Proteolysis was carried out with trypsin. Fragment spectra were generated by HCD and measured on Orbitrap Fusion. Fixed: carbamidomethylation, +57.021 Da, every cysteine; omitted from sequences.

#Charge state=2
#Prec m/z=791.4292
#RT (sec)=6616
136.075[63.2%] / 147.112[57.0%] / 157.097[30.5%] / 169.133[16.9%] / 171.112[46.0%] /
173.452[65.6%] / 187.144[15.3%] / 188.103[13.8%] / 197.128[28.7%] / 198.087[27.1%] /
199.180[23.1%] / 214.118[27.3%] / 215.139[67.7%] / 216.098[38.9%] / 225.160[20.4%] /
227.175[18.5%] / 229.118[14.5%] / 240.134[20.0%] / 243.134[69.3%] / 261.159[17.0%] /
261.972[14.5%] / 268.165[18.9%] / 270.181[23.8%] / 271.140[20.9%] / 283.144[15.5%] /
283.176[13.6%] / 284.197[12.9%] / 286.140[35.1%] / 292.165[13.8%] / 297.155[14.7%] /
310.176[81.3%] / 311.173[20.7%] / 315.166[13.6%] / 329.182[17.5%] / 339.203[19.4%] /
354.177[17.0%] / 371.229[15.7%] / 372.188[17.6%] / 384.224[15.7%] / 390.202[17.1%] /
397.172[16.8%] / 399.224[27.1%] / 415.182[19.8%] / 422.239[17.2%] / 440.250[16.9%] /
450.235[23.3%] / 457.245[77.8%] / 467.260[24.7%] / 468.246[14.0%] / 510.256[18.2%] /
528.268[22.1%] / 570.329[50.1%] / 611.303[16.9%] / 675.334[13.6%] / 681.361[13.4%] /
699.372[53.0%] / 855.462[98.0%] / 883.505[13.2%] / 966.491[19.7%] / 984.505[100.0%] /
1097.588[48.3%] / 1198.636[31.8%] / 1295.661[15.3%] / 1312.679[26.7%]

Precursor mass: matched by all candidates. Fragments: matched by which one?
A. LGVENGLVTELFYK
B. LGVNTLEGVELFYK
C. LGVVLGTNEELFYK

Answer: B

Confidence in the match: secure
What each peak is: [(147.112, "y1 +K"), (310.176, "y2 +Y"), (457.245, "y3 +F"), (570.329, "y4 +L"), (699.372, "y5 +E"), (855.462, "y7 +GV"), (984.505, "y8 +E"), (1097.588, "y9 +L"), (1198.636, "y10 +T"), (1312.679, "y11 +N"), (171.112, "b2 +LG"), (270.181, "b3 +V"), (384.224, "b4 +N"), (292.165, "y2-H2O"), (681.361, "y5-H2O"), (966.491, "y8-H2O"), (1295.661, "y11-NH3"), (467.260, "b5-H2O"), (468.246, "b5-NH3"), (157.097, "GV internal"), (187.144, "TL-CO internal"), (188.103, "NT-CO internal"), (197.128, "TL-H2O internal"), (198.087, "NT-H2O internal"), (214.118, "VN internal"), (215.139, "TL internal"), (216.098, "NT internal"), (229.118, "VE internal"), (243.134, "LE internal"), (261.159, "LF internal"), (271.140, "GVN internal"), (286.140, "EGV internal"), (297.155, "VNT-H2O internal"), (311.173, "NTL-H2O internal"), (315.166, "VNT internal"), (329.182, "NTL internal"), (372.188, "GVNT internal"), (390.202, "ELF internal"), (399.224, "LEGV internal"), (415.182, "EGVE internal"), (136.075, "imm Y")]